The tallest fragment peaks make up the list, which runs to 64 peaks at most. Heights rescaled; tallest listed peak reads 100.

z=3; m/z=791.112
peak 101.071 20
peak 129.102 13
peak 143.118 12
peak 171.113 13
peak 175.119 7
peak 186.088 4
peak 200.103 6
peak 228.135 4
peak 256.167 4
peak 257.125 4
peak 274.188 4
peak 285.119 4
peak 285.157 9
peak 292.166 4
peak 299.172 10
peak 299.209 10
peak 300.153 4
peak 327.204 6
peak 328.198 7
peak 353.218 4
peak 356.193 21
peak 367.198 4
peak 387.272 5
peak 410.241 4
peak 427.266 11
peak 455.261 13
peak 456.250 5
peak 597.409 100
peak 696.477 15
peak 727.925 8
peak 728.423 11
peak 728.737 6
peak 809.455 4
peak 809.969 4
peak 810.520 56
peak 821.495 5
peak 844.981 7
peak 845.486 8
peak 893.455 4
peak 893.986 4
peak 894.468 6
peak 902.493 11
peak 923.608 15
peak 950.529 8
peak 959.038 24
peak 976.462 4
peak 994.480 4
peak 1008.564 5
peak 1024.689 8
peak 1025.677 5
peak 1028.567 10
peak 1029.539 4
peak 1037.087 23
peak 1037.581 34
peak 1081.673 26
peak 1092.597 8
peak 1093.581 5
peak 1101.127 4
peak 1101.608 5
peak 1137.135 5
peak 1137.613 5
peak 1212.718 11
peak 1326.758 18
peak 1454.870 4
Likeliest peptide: VAQGVIDAYKNMGTINVPIIVR
Est. probability: 99%
Molecular formula: C106H179N29O30S | Bonds covered: 18 of 21 | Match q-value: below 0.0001 | From protein: Succinate--CoA ligase [ADP-forming] subunit beta (sucC, F0RFX9) | Location: 337-358 | Species: Cellulophaga lytica | Precursor neutral mass: 2370.314 Da
Ion assignments: 175.12: y1 | 274.19: y2 | 387.27: y3 | 597.41: y5 | 299.21: y5^2 | 696.48: y6 | 810.52: y7 | 923.61: y8 | 1081.67: y10 | 1212.72: y11 | 1326.76: y12 | 727.93: y13^2 | 809.46: y14^2 | 844.98: y15^2 | 902.49: y16^2 | 959.04: y17^2 | 1008.56: y18^2 | 1037.09: y19^2 | 171.11: b2 | 299.17: b3 | 356.19: b4 | 455.26: b5 | 893.99: y16-17^2 | 950.53: y17-17^2 | 1028.57: y19-17^2 | 1092.60: y20-17^2 | 143.12: a2 | 328.20: a4 | 427.27: a5 | 186.09: internal QG | 200.10: internal AQ | 228.14: internal IN | 257.13: internal AQG | 285.16: internal QGV | 292.17: internal YK | 300.15: internal IDA | 327.20: internal INV | 101.07: Q immonium | 728.42: y13^2 13C | 845.49: y15^2 13C | 1037.58: y19^2 13C

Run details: The study's record names Cellulophaga lytica and Pseudosulfitobacter pseudonitzschiae. Sample details: material: cells from agar colonies; medium: RMAR agar (1.2% agar). Digestion was done with trypsin. The instrument was Orbitrap Exploris 480, and the fragmentation method was HCD.